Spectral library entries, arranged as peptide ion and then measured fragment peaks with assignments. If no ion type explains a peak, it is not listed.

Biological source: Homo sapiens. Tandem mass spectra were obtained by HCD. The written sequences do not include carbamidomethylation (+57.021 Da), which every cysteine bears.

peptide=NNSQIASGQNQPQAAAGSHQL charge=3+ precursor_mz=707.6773
productMz=979.501 | intensity=1000 | ion=y10;
productMz=683.352 | intensity=497 | ion=y7;
productMz=612.315 | intensity=451 | ion=y6;
productMz=229.095 | intensity=435 | ion=b2;
productMz=754.390 | intensity=398 | ion=y8;
productMz=226.120 | intensity=382 | ion=internal QP;
productMz=541.278 | intensity=358 | ion=y5;
productMz=212.068 | intensity=340 | ion=b2-17;
productMz=397.222 | intensity=253 | ion=y3;
productMz=242.151 | intensity=236 | ion=y2-18;
productMz=297.158 | intensity=189 | ion=internal PQA;
productMz=557.271 | intensity=177 | ion=b5;
productMz=298.117 | intensity=172 | ion=b3-18;
productMz=266.127 | intensity=167 | ion=internal HQ;
productMz=444.186 | intensity=167 | ion=b4;
productMz=243.110 | intensity=166 | ion=internal QN;
productMz=426.173 | intensity=158 | ion=b4-18;
productMz=540.245 | intensity=154 | ion=b5-17;
productMz=611.283 | intensity=145 | ion=b6-17;
productMz=216.099 | intensity=141 | ion=internal SQ;
productMz=299.099 | intensity=134 | ion=b3-17;
productMz=410.182 | intensity=129 | ion=internal GSHQ;
productMz=353.157 | intensity=125 | ion=internal SHQ;
productMz=316.128 | intensity=120 | ion=b3;
productMz=427.159 | intensity=119 | ion=b4-17;
productMz=865.415 | intensity=117 | ion=y9-17;
productMz=186.089 | intensity=115 | ion=internal GQ;
productMz=243.136 | intensity=114 | ion=y2-17
Confidence: 0.99

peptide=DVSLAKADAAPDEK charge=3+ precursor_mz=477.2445
productMz=187.108 | intensity=1000 | ion=a2;
productMz=129.102 | intensity=366 | ion=y1-18;
productMz=488.235 | intensity=180 | ion=y4;
productMz=173.128 | intensity=170 | ion=internal SL-28;
productMz=276.156 | intensity=154 | ion=y2;
productMz=258.145 | intensity=150 | ion=y2-18;
productMz=816.375 | intensity=126 | ion=y8;
productMz=201.123 | intensity=121 | ion=internal SL;
productMz=215.103 | intensity=118 | ion=b2;
productMz=200.139 | intensity=109 | ion=internal AK;
productMz=608.311 | intensity=87 | ion=y12(2+);
productMz=147.112 | intensity=67 | ion=y1;
productMz=169.097 | intensity=62 | ion=internal AP;
productMz=745.333 | intensity=58 | ion=y7;
productMz=130.086 | intensity=54 | ion=y1-17;
productMz=213.086 | intensity=50 | ion=internal PD;
productMz=1015.506 | intensity=32 | ion=y10;
productMz=472.739 | intensity=32 | ion=y9(2+);
productMz=944.472 | intensity=24 | ion=y9
Confidence: 0.99

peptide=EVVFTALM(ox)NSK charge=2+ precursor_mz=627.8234
productMz=201.123 | intensity=1000 | ion=a2;
productMz=229.118 | intensity=840 | ion=b2;
productMz=120.081 | intensity=637 | ion=imm F;
productMz=780.391 | intensity=435 | ion=y7;
productMz=927.460 | intensity=276 | ion=y8;
productMz=679.346 | intensity=238 | ion=y6;
productMz=716.394 | intensity=228 | ion=y7-64;
productMz=608.306 | intensity=224 | ion=y5;
productMz=863.463 | intensity=222 | ion=y8-64;
productMz=219.149 | intensity=198 | ion=internal VF-28;
productMz=211.108 | intensity=192 | ion=b2-18;
productMz=348.188 | intensity=178 | ion=y3;
productMz=495.225 | intensity=141 | ion=y4;
productMz=310.175 | intensity=133 | ion=b3-18;
productMz=615.345 | intensity=127 | ion=y6-64;
productMz=962.536 | intensity=126 | ion=y9-64;
productMz=1026.536 | intensity=124 | ion=y9;
productMz=328.187 | intensity=117 | ion=b3;
productMz=286.176 | intensity=107 | ion=internal TAL;
productMz=173.092 | intensity=95 | ion=internal TA;
productMz=544.307 | intensity=82 | ion=y5-64;
productMz=185.129 | intensity=81 | ion=internal AL;
productMz=129.102 | intensity=77 | ion=y1-18;
productMz=221.129 | intensity=75 | ion=internal FT-28;
productMz=247.145 | intensity=71 | ion=internal VF;
productMz=147.113 | intensity=67 | ion=y1;
productMz=249.122 | intensity=65 | ion=internal FT;
productMz=330.179 | intensity=58 | ion=y3-18
Confidence: 0.99

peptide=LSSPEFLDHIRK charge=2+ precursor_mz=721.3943
productMz=577.820 | intensity=1000 | ion=y9(2+);
productMz=553.357 | intensity=842 | ion=y4;
productMz=120.081 | intensity=653 | ion=imm F;
productMz=621.334 | intensity=575 | ion=y10(2+);
productMz=1154.637 | intensity=523 | ion=y9;
productMz=668.384 | intensity=414 | ion=y5;
productMz=928.538 | intensity=395 | ion=y7;
productMz=664.852 | intensity=381 | ion=y11(2+);
productMz=781.468 | intensity=254 | ion=y6;
productMz=1057.584 | intensity=226 | ion=y8;
productMz=464.773 | intensity=184 | ion=y7(2+);
productMz=374.171 | intensity=184 | ion=internal PEF;
productMz=303.214 | intensity=163 | ion=y2
Confidence: 0.99